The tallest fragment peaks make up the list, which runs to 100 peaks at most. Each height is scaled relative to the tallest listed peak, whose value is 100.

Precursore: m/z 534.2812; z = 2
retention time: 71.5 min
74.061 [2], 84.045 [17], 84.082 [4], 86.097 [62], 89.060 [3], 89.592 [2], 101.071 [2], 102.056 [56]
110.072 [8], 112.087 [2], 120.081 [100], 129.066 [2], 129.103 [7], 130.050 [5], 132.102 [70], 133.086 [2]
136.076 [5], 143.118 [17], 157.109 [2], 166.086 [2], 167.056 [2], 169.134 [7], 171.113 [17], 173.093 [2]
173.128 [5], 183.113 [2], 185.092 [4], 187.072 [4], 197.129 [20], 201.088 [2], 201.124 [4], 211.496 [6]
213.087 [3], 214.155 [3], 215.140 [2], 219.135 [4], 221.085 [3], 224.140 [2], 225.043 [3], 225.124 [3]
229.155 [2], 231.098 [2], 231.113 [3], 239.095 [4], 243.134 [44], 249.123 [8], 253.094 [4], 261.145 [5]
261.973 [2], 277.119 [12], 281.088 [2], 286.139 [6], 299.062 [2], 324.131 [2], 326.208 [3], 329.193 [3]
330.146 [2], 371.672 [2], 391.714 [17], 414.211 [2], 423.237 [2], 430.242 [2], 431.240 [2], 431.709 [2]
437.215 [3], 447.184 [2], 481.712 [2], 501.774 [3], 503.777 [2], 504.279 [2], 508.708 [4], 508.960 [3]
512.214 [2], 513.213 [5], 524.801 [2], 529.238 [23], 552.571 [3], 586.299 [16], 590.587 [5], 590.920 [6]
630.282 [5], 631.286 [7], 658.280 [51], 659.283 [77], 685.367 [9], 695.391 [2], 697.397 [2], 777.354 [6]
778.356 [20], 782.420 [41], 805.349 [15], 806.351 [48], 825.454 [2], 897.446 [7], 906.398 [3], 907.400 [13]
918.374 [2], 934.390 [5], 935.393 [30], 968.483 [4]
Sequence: VADPVYRTF
Posterior probability: 99%
PTMs: none | Calculated monoisotopic mass: 1066.5447 Da | Precursor error: +2.9 ppm | Share of listed intensity explained: 25% | Bonds covered: 7 of 8 | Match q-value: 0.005 | Taxon: Homo sapiens | Measured neutral mass: 1066.548 Da
Ion assignments: imm T at 74.061, imm R-NH3 at 112.087, imm F at 120.081, imm Y at 136.076, a2 at 143.118, y1 at 166.086, b2 at 171.113, y2-H2O at 249.123, b3 at 286.139, y6++ at 391.714, y3 at 423.237, y4 at 586.299, y5 at 685.367, y6 at 782.420, y7 at 897.446, y8 at 968.483
Another precursor seems to contribute: REAGDEFEL, 2+, precursor 533.25. Ions: y1 at 132.102, y2 at 261.145, b4 at 414.211, b5 at 529.238, b6 at 658.280, b7 at 805.349, b8 at 934.390

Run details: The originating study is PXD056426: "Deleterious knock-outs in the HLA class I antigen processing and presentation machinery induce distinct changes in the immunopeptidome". Source species: Homo sapiens. Sample conditions: strain: HAP1; material: cultured cells; extract: HLA class I immunopeptides (W6/32 immunoprecipitation). Was there a digestion step? No, the peptides were measured without protease treatment. Instrument and fragmentation method: Q Exactive HF, HCD.